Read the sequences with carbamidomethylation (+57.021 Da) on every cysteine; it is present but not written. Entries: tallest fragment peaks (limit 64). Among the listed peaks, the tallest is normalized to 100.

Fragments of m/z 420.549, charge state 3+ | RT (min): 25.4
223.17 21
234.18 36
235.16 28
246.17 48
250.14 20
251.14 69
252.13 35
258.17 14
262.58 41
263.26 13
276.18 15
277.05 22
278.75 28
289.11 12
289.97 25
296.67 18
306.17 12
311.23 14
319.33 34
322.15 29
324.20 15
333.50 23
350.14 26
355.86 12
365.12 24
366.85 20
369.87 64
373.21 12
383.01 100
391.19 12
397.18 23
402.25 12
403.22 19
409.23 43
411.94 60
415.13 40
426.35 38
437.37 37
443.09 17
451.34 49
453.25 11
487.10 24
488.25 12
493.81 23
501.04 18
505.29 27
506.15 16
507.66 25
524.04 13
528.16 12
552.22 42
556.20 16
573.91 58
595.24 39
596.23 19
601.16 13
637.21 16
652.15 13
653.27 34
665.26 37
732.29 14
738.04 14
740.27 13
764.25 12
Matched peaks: 246.17 [y2]; 409.23 [y3]; 595.24 [y4]; 732.29 [y5]; 366.85 [y5(2+)]; 505.29 [y7(2+)]; 573.91 [y8(2+)]; 383.01 [y8(3+)]; 251.14 [b2]; 365.12 [b3]; 528.16 [b4]; 665.26 [b5]; 426.35 [b6(2+)]; 507.66 [b7(2+)]; 391.19 [y3-H2O]; 223.17 [a2]; 596.23 [y4 iso1]
Best hit: LHNYHWYVK
Estimated confidence: very strong
Mods: none
Bond coverage: 7 of 8
Protein: General stress protein 20U (dps, P80879)
Measured neutral mass: 1258.625 Da

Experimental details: Derived from Bacillus subtilis subsp. subtilis NCIB 3610 = ATCC 6051 = DSM 10. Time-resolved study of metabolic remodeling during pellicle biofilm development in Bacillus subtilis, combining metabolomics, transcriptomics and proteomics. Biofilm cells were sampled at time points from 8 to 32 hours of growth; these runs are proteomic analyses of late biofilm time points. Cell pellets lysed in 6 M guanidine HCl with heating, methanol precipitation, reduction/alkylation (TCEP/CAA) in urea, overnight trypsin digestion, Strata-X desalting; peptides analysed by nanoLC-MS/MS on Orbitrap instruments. Recorded for this sample: strain: NCIB 3610; material: pellicle biofilm cells; time: 28 h. The digestion used trypsin. These are HCD spectra. Fragments were measured at unit resolution, so match them within 0.5 m/z.